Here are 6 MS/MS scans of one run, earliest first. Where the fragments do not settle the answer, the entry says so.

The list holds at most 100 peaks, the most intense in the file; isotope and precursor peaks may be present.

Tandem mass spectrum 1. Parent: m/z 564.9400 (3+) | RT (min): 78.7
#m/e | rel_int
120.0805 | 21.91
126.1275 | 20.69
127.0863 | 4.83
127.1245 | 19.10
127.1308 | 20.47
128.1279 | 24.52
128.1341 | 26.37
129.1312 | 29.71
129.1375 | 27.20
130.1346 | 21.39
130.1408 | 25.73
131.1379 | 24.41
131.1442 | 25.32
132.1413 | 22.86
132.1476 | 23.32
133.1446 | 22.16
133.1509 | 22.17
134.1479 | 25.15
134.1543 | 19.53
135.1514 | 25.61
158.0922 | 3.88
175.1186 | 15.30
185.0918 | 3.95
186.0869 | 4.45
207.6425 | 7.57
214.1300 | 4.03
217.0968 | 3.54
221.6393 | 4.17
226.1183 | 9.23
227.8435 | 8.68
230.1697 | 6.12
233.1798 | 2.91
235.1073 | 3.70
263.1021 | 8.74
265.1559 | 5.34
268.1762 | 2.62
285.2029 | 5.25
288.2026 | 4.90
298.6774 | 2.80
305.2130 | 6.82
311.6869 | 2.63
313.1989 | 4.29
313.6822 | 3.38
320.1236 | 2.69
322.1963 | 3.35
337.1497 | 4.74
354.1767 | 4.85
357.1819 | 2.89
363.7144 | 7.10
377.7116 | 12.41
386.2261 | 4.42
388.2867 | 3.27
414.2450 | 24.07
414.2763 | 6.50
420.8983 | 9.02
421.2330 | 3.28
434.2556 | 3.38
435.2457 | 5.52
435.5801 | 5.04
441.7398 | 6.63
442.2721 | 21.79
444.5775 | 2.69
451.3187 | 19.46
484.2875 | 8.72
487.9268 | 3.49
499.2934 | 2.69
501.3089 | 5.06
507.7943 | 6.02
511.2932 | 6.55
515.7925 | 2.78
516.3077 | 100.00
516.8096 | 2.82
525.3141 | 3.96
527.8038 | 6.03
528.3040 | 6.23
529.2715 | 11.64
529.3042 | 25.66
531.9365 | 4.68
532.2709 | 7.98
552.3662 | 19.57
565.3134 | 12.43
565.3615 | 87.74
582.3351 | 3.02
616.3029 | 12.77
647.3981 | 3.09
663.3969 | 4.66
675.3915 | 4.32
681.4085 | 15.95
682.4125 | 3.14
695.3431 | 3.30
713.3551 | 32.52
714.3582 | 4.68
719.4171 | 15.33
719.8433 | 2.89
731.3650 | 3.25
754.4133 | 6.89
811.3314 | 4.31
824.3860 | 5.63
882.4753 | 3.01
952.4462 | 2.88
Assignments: 175.1186 [y(1) +R], 288.2026 [y(2) +L], 811.3314 [y(7)], 442.2721 [b(1) +[+304.2071]-H], 221.6393 [b(1)^2], 529.3042 [b(2) +S], 265.1559 [b(2)^2], 313.6822 [b(3)^2 +P], 754.4133 [b(4) +Q], 377.7116 [b(4)^2], 882.4753 [b(5) +Q], 441.7398 [b(5)^2], 158.0922 [y(1)-NH3], 414.2450 [y(4)-H2O], 529.2715 [y(5)-H2O], 616.3029 [y(6)-H3PO4], 713.3551 [y(7)-H3PO4], 357.1819 [y(7)-H3PO4^2], 511.2932 [b(2)-H2O], 414.2763 [a(1)], 501.3089 [a(2)], 354.1767 [internal PQQ], 305.2130 [intact tag], 126.1275 [reporter ion], 127.1245 [reporter ion], 127.1308 [reporter ion], 128.1279 [reporter ion], 128.1341 [reporter ion], 129.1312 [reporter ion], 129.1375 [reporter ion], 130.1346 [reporter ion], 130.1408 [reporter ion], 131.1379 [reporter ion], 131.1442 [reporter ion], 132.1413 [reporter ion], 132.1476 [reporter ion], 133.1446 [reporter ion], 133.1509 [reporter ion], 134.1479 [reporter ion], 134.1543 [reporter ion], 135.1514 [reporter ion], 714.3582 [y(7)-H3PO4+i]
Proposed peptide: [+304.2071]-HSPQQPS[+79.9663]N[+0.9840]GSLR (30%)
Measured neutral mass: 1691.798 Da

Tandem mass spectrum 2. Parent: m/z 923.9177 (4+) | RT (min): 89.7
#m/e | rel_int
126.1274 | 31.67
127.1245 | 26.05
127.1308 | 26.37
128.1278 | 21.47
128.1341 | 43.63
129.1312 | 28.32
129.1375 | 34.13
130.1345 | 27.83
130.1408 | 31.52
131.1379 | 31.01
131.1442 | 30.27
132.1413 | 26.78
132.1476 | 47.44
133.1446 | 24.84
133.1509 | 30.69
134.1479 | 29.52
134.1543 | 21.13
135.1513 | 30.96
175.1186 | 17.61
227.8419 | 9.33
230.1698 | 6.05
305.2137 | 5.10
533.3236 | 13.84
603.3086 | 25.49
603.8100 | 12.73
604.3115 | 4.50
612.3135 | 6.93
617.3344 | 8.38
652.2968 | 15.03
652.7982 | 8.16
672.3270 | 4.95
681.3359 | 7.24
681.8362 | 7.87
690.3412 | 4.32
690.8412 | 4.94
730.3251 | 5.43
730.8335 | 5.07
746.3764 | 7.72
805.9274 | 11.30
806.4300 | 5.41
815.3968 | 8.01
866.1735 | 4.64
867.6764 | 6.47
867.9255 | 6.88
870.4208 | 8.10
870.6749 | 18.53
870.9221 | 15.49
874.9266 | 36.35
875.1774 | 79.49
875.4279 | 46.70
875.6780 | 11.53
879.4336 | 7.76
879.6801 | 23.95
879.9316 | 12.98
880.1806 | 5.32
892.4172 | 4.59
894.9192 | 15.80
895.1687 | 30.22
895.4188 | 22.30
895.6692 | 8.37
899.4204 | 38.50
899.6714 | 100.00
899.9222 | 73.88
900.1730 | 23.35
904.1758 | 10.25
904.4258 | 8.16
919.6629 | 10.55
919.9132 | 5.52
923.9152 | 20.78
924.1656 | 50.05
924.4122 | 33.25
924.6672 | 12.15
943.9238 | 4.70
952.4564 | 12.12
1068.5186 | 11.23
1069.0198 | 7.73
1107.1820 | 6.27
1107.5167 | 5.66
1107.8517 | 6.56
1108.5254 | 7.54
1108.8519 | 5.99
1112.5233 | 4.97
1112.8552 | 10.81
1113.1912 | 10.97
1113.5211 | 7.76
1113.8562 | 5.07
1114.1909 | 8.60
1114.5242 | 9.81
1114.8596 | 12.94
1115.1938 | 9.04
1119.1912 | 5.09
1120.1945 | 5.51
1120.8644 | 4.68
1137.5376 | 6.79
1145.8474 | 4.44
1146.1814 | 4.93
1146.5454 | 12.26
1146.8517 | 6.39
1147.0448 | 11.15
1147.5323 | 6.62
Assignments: 175.1186 [y(1) +R], 617.3344 [y(6)], 746.3764 [y(7) +E], 652.2968 [y(11)^2], 533.3236 [b(2) +[+304.2071]-ID], 805.9274 [b(9)^2], 1068.5186 [b(14)^2], 815.3968 [y(8)-H3PO4], 952.4564 [y(9)-H3PO4], 603.3086 [y(11)-H3PO4^2], 730.3251 [y(13)-H3PO4^2], 1146.5454 [b(16)-H3PO4^2], 899.4204 [prec-H3PO4^4], 919.6629 [prec-NH3^4], 923.9152 [prec^4], 305.2137 [intact tag], 126.1274 [reporter ion], 127.1245 [reporter ion], 127.1308 [reporter ion], 128.1278 [reporter ion], 128.1341 [reporter ion], 129.1312 [reporter ion], 129.1375 [reporter ion], 130.1345 [reporter ion], 130.1408 [reporter ion], 131.1379 [reporter ion], 131.1442 [reporter ion], 132.1413 [reporter ion], 132.1476 [reporter ion], 133.1446 [reporter ion], 133.1509 [reporter ion], 134.1479 [reporter ion], 134.1543 [reporter ion], 135.1513 [reporter ion], 603.8100 [y(11)-H3PO4^2+i], 604.3115 [y(11)-H3PO4^2+2i], 652.7982 [y(11)^2+i], 730.8335 [y(13)-H3PO4^2+i], 806.4300 [b(9)^2+i], 899.6714 [prec-H3PO4^4+i], 899.9222 [prec-H3PO4^4+2i], 900.1730 [prec-H3PO4^4+3i], 919.9132 [prec-NH3^4+i], 924.1656 [prec^4+i], 924.4122 [prec^4+2i], 924.6672 [prec^4+3i], 1069.0198 [b(14)^2+i], 1147.0448 [b(16)-H3PO4^2+i]
Proposed peptide: [+304.2071]-IDASK[+304.2071]NEEDEGHSN[+0.9840]S[+79.9663]SPRHS[+79.9663]EAATAQR (40%); or [+304.2071]-IDASK[+304.2071]NEEDEGHSNSS[+79.9663]PRHS[+79.9663]EAATAQR at M+1 (20%); or [+304.2071]-IDASK[+304.2071]NEEDEGHS[+79.9663]NSS[+79.9663]PRHSEAATAQR at M+1 (15%); or [+304.2071]-IDASK[+304.2071]NEEDEGHSNS[+79.9663]S[+79.9663]PRHSEAATAQR at M+1 (10%)
Protein match: Heterogeneous nuclear ribonucleoprotein D0 (HNRNPD, Q14103) | Protein positions: 68-94 | Measured neutral mass: 3691.642 Da

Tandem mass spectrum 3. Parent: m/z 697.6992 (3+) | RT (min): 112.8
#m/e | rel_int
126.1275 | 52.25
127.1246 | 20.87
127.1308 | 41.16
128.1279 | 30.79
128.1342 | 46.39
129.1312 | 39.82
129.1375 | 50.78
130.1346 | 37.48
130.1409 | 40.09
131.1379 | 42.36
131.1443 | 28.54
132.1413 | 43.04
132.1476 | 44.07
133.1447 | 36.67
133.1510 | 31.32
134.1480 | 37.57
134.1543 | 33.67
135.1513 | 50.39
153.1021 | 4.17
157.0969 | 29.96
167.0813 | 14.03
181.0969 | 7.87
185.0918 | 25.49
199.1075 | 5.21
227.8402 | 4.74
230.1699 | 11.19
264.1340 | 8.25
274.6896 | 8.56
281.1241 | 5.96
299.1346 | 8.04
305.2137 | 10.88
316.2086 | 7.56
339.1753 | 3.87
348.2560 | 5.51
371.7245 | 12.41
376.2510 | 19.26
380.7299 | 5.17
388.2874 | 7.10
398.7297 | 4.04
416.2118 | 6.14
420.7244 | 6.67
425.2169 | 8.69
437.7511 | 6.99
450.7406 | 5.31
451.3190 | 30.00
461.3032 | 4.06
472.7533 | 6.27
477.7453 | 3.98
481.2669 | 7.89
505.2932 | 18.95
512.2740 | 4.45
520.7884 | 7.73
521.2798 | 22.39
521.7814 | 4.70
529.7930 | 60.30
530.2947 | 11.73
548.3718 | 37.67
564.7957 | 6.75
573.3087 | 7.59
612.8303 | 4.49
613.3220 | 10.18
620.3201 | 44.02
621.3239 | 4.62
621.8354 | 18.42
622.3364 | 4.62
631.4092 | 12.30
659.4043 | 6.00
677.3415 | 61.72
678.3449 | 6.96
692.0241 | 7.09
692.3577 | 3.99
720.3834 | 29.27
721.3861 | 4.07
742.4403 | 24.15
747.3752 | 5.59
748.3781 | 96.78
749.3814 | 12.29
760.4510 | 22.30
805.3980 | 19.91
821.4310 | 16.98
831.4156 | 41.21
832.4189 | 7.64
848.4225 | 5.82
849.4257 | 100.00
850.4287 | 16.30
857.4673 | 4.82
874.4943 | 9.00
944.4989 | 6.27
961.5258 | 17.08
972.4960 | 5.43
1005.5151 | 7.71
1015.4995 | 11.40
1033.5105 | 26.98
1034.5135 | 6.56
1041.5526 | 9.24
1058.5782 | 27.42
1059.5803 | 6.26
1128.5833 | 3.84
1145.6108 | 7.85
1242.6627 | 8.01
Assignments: 451.3190 [y(1) +K[+304.2071]], 548.3718 [y(2) +P], 274.6896 [y(2)^2], 631.4092 [y(3) +T[-18.0106]], 316.2086 [y(3)^2], 760.4510 [y(4) +E], 380.7299 [y(4)^2], 874.4943 [y(5) +N], 437.7511 [y(5)^2], 961.5258 [y(6) +S], 481.2669 [y(6)^2], 1058.5782 [y(7) +P], 529.7930 [y(7)^2], 1145.6108 [y(8) +S], 573.3087 [y(8)^2], 1242.6627 [y(9) +P], 621.8354 [y(9)^2], 376.2510 [b(1) +[+304.2071]-A], 505.2932 [b(2) +E], 620.3201 [b(3) +D], 677.3415 [b(4) +G], 748.3781 [b(5) +A], 849.4257 [b(6) +T], 1033.5105 [b(8) +PS], 742.4403 [y(4)-H2O], 371.7245 [y(4)-H2O^2], 857.4673 [y(5)-NH3], 944.4989 [y(6)-NH3], 472.7533 [y(6)-NH3^2], 1041.5526 [y(7)-NH3], 520.7884 [y(7)-H2O^2], 521.2798 [y(7)-NH3^2], 1128.5833 [y(8)-NH3], 564.7957 [y(8)-NH3^2], 612.8303 [y(9)-H2O^2], 613.3220 [y(9)-NH3^2], 831.4156 [b(6)-H2O], 1015.4995 [b(8)-H2O], 348.2560 [a(1)], 720.3834 [a(5)], 821.4310 [a(6)], 1005.5151 [a(8)], 692.0241 [prec-NH3^3], 153.1021 [internal T[-18.0106]P-CO], 157.0969 [internal PS-CO], 167.0813 [internal PS-H2O], 181.0969 [internal T[-18.0106]P], 185.0918 [internal PS], 199.1075 [internal TP], 281.1241 [internal PSN-H2O], 299.1346 [internal PSN], 305.2137 [intact tag], 126.1275 [reporter ion], 127.1246 [reporter ion], 127.1308 [reporter ion], 128.1279 [reporter ion], 128.1342 [reporter ion], 129.1312 [reporter ion], 129.1375 [reporter ion], 130.1346 [reporter ion], 130.1409 [reporter ion], 131.1379 [reporter ion], 131.1443 [reporter ion], 132.1413 [reporter ion], 132.1476 [reporter ion], 133.1447 [reporter ion], 133.1510 [reporter ion], 134.1480 [reporter ion], 134.1543 [reporter ion], 135.1513 [reporter ion], 521.7814 [y(7)-NH3^2+i], 530.2947 [y(7)^2+i], 621.3239 [b(3)+i], 622.3364 [y(9)^2+i], 678.3449 [b(4)+i], 692.3577 [prec-NH3^3+i], 721.3861 [a(5)+i], 749.3814 [b(5)+i], 832.4189 [b(6)-H2O+i], 850.4287 [b(6)+i], 1034.5135 [b(8)+i], 1059.5803 [y(7)+i]
Proposed peptide: [+304.2071]-AEDGATPSPSNET[-18.0106]PK[+304.2071] (90%)
Chemical formula: C77[13C]14H145N19[15N]4O32 | Calculated monoisotopic mass: 2090.0777 Da | Precursor error: -0.9 ppm | Protein match: Myristoylated alanine-rich C-kinase substrate (MARCKS, P29966) | Protein positions: 138-152 | Measured neutral mass: 2090.076 Da | Residues the ladder does not order: none

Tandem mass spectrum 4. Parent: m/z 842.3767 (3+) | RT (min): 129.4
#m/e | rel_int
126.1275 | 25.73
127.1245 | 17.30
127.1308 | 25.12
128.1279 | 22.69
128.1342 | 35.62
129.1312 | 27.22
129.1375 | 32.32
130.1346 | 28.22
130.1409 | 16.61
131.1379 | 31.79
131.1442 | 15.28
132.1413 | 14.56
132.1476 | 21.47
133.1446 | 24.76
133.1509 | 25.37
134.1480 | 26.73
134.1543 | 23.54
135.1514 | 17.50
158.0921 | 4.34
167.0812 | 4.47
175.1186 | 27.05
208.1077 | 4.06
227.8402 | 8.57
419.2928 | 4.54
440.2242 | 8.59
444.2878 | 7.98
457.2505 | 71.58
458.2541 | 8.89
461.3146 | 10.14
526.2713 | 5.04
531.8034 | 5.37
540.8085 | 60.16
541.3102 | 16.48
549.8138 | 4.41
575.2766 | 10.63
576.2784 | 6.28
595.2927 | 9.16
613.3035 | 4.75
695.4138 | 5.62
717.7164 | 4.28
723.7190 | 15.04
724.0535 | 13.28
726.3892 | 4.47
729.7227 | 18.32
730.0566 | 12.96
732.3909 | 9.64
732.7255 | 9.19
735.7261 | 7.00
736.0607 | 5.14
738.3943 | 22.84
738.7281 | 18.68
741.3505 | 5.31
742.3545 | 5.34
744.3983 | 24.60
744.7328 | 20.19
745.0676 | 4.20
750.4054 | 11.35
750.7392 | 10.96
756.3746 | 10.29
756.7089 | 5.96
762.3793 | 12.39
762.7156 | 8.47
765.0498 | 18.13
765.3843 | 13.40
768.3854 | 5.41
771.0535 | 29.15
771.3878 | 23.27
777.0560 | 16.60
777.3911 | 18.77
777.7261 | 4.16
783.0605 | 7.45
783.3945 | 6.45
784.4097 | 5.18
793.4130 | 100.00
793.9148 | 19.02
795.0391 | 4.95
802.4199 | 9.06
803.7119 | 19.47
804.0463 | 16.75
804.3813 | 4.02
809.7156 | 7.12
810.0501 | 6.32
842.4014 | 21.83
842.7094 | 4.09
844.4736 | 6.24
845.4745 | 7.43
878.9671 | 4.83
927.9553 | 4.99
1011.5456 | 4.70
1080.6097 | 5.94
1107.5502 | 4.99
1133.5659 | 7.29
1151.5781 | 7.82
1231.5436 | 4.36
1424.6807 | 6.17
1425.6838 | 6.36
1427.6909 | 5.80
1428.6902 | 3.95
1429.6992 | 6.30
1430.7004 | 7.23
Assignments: 175.1186 [y(1) +R], 457.2505 [y(4) +PGQ], 461.3146 [b(1) +[+304.2071]-R], 158.0921 [y(1)-NH3], 440.2242 [y(4)-NH3], 526.2713 [y(5)-H3PO4], 613.3035 [y(6)-H3PO4], 726.3892 [y(7)-H3PO4], 695.4138 [b(4)-NH3], 1080.6097 [b(8)-H3PO4], 540.8085 [b(8)-H3PO4^2], 809.7156 [prec-H3PO4^3], 126.1275 [reporter ion], 127.1245 [reporter ion], 127.1308 [reporter ion], 128.1279 [reporter ion], 128.1342 [reporter ion], 129.1312 [reporter ion], 129.1375 [reporter ion], 130.1346 [reporter ion], 130.1409 [reporter ion], 131.1379 [reporter ion], 131.1442 [reporter ion], 132.1413 [reporter ion], 132.1476 [reporter ion], 133.1446 [reporter ion], 133.1509 [reporter ion], 134.1480 [reporter ion], 134.1543 [reporter ion], 135.1514 [reporter ion], 458.2541 [y(4)+i], 541.3102 [b(8)-H3PO4^2+i], 810.0501 [prec-H3PO4^3+i]
Proposed peptide: [+304.2071]-RPPGPTTS[+79.9663]PAS[+79.9663]TSLSS[+79.9663]PGQR (55%); or [+304.2071]-RPPGPTTS[+79.9663]PASTS[+79.9663]LSS[+79.9663]PGQR (30%); or [+304.2071]-RPPGPTTS[+79.9663]PAST[+79.9663]SLSS[+79.9663]PGQR (10%)
Same sequence; the site is what is uncertain.
Protein match: 1-phosphatidylinositol 4,5-bisphosphate phosphodiesterase beta-3 (PLCB3, Q01970) | Protein positions: 919-938 | Measured neutral mass: 2524.108 Da

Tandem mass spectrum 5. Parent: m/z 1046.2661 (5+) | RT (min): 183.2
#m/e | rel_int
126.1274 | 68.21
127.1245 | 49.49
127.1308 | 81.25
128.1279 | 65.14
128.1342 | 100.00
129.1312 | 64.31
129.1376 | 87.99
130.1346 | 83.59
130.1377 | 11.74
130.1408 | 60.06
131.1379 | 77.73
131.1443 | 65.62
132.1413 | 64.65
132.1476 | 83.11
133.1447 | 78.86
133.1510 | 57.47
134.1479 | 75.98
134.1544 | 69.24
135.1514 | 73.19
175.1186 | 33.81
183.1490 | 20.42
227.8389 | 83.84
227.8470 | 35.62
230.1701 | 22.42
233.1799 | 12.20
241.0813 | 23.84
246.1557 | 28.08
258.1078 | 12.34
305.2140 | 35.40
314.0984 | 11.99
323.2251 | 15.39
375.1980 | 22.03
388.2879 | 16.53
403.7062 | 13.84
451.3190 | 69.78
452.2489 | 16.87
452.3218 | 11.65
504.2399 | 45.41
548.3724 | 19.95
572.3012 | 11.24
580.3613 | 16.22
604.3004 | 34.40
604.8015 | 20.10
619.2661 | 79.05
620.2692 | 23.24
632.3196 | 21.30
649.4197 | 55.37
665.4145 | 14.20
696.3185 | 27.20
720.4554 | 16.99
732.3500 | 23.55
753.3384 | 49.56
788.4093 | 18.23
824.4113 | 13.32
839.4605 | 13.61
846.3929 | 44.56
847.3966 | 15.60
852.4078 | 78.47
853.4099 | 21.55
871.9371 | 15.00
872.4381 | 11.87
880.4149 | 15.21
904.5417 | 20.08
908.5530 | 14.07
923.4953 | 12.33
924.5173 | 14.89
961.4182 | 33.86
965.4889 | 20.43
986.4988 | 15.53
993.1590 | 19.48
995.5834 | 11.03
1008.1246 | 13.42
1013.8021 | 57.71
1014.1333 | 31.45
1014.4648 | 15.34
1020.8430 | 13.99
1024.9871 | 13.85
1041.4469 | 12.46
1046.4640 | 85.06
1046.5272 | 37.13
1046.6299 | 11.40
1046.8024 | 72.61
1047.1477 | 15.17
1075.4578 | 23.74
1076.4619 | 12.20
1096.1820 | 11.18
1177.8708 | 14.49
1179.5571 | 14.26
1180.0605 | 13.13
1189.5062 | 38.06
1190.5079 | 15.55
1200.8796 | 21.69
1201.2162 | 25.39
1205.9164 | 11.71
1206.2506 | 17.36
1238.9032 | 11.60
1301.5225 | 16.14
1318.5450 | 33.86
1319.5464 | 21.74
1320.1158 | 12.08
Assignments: 175.1186 [y(1) +R], 246.1557 [y(2) +A], 375.1980 [y(3) +E], 504.2399 [y(4) +E], 619.2661 [y(5) +D], 732.3500 [y(6) +I], 846.3929 [y(7) +N], 961.4182 [y(8) +D], 1075.4578 [y(9) +N], 1189.5062 [y(10) +N], 1318.5450 [y(11) +E], 452.2489 [b(1) +[+304.2071]-M[+15.9949]], 696.3185 [b(3) +EN[+0.9840]], 753.3384 [b(4) +G], 852.4078 [b(5) +V], 965.4889 [b(6) +L], 871.9371 [b(14)^2], 1179.5571 [b(19)^2], 1096.1820 [b(24)^3], 1301.5225 [y(11)-NH3], 632.3196 [b(3)-CH4SO], 788.4093 [b(5)-CH4SO], 824.4113 [a(5)], 305.2140 [intact tag], 126.1274 [reporter ion], 127.1245 [reporter ion], 127.1308 [reporter ion], 128.1279 [reporter ion], 128.1342 [reporter ion], 129.1312 [reporter ion], 129.1376 [reporter ion], 130.1346 [reporter ion], 130.1377 [reporter ion], 130.1408 [reporter ion], 131.1379 [reporter ion], 131.1443 [reporter ion], 132.1413 [reporter ion], 132.1476 [reporter ion], 133.1447 [reporter ion], 133.1510 [reporter ion], 134.1479 [reporter ion], 134.1544 [reporter ion], 135.1514 [reporter ion], 620.2692 [y(5)+i], 847.3966 [y(7)+i], 853.4099 [b(5)+i], 872.4381 [b(14)^2+i], 1076.4619 [y(9)+i], 1180.0605 [b(19)^2+i], 1190.5079 [y(10)+i], 1319.5464 [y(11)+i]
Proposed peptide: [+304.2071]-M[+15.9949]EN[+0.9840]GVLGNALEGVHVEEEEGEK[+304.2071]T[+79.9663]EDES[+79.9663]LVENNDNIDEEAR (90%)
Chemical formula: C196[13C]14H336N52[15N]4O92P2S | Calculated monoisotopic mass: 5226.2882 Da | Precursor error: +1.1 ppm | Protein match: Nuclear autoantigenic sperm protein (NASP, P49321) | Protein positions: 101-140 | Measured neutral mass: 5226.294 Da | Residues the ladder does not order: E2-N3, G7-H14, V15-E19, G20-E24, D25-V29

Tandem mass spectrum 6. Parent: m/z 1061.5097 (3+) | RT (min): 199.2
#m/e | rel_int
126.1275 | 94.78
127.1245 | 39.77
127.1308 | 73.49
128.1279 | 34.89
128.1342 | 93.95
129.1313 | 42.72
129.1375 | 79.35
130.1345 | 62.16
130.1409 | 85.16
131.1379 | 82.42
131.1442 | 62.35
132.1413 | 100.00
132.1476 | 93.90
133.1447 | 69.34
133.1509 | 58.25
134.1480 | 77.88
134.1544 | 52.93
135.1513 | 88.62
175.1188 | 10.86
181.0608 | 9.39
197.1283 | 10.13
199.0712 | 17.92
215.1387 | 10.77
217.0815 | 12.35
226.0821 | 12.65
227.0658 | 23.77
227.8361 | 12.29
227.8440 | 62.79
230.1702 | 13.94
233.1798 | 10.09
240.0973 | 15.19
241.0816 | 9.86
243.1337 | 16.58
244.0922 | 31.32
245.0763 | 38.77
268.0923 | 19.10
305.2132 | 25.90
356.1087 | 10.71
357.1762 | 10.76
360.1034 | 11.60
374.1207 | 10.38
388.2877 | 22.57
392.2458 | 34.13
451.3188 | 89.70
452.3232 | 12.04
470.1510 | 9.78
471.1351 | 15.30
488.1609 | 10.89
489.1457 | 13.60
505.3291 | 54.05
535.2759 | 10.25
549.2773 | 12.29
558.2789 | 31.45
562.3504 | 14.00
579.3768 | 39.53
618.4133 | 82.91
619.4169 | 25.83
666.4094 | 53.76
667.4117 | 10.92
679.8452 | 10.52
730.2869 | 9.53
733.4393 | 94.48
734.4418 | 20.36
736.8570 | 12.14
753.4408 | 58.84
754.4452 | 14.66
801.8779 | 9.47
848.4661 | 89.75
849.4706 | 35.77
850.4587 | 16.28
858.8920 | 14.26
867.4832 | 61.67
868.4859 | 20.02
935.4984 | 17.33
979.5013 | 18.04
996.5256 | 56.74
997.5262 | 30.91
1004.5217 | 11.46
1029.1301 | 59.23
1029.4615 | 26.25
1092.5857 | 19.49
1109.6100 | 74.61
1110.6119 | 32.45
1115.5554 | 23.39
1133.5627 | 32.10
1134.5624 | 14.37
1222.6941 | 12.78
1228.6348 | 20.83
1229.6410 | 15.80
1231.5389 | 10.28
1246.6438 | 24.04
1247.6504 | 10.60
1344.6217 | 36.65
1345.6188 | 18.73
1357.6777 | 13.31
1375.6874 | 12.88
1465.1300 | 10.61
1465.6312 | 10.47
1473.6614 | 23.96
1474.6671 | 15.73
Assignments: 451.3188 [y(1) +K[+304.2071]], 579.3768 [y(2) +Q], 666.4094 [y(3) +S], 753.4408 [y(4) +S], 867.4832 [y(5) +N], 996.5256 [y(6) +E], 1109.6100 [y(7) +L], 1222.6941 [y(8) +I], 392.2458 [b(1) +[+304.2071]-S], 505.3291 [b(2) +L], 618.4133 [b(3) +I], 733.4393 [b(4) +D], 848.4661 [b(5) +N[+0.9840]], 1231.5389 [b(8) +S[+79.9663]SE], 1344.6217 [b(9) +I], 1473.6614 [b(10) +E], 562.3504 [y(2)-NH3], 850.4587 [y(5)-NH3], 979.5013 [y(6)-NH3], 1092.5857 [y(7)-NH3], 1004.5217 [b(7)-H3PO4], 1133.5627 [b(8)-H3PO4], 1246.6438 [b(9)-H3PO4], 1375.6874 [b(10)-H3PO4], 199.0712 [internal SE-H2O], 215.1387 [internal EI-CO], 217.0815 [internal SE], 227.0658 [internal ED-H2O], 243.1337 [internal EI], 244.0922 [internal DQ], 245.0763 [internal ED], 356.1087 [internal EDE-H2O], 357.1762 [internal DQI], 360.1034 [internal DED], 374.1207 [internal EDE], 488.1609 [internal DEDQ], 489.1457 [internal EDED], 305.2132 [intact tag], 126.1275 [reporter ion], 127.1245 [reporter ion], 127.1308 [reporter ion], 128.1279 [reporter ion], 128.1342 [reporter ion], 129.1313 [reporter ion], 129.1375 [reporter ion], 130.1345 [reporter ion], 130.1409 [reporter ion], 131.1379 [reporter ion], 131.1442 [reporter ion], 132.1413 [reporter ion], 132.1476 [reporter ion], 133.1447 [reporter ion], 133.1509 [reporter ion], 134.1480 [reporter ion], 134.1544 [reporter ion], 135.1513 [reporter ion], 452.3232 [y(1)+i], 619.4169 [b(3)+i], 667.4117 [y(3)+i], 734.4418 [b(4)+i], 754.4452 [y(4)+i], 849.4706 [b(5)+i], 868.4859 [y(5)+i], 997.5262 [y(6)+i], 1110.6119 [y(7)+i], 1134.5624 [b(8)-H3PO4+i], 1247.6504 [b(9)-H3PO4+i], 1345.6188 [b(9)+i], 1474.6671 [b(10)+i]
Proposed peptide: [+304.2071]-SLIDN[+0.9840]S[+79.9663]SEIEDEDQILENSSQK[+304.2071] (90%)
Chemical formula: C117[13C]14H215N28[15N]4O56P | Calculated monoisotopic mass: 3181.5048 Da | Precursor error: +0.8 ppm | Protein match: Fanconi-associated nuclease 1 (FAN1, Q9Y2M0) | Protein positions: 191-212 | Measured neutral mass: 3181.507 Da | Residues the ladder does not order: S6-E8, D11-Q14

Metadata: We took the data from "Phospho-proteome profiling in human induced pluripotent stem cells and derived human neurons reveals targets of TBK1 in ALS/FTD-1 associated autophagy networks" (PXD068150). Sample origin: Homo sapiens. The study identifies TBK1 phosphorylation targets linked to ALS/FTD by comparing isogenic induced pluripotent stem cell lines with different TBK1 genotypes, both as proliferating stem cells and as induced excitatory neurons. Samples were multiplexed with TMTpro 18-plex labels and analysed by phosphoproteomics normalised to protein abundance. Cell pellets lysed in guanidine HCl, reduced, alkylated, LysC/trypsin digested, TMTpro 18-plex labelled and pooled; TiO2 phosphopeptide enrichment with flow-through kept; high-pH reversed-phase fractionation; Orbitrap LC-MS/MS with HCD MS2. Recorded for this sample: method: TMTpro 18-plex, Orbitrap HCD MS2. Protease used: trypsin. Method used for fragmentation: HCD.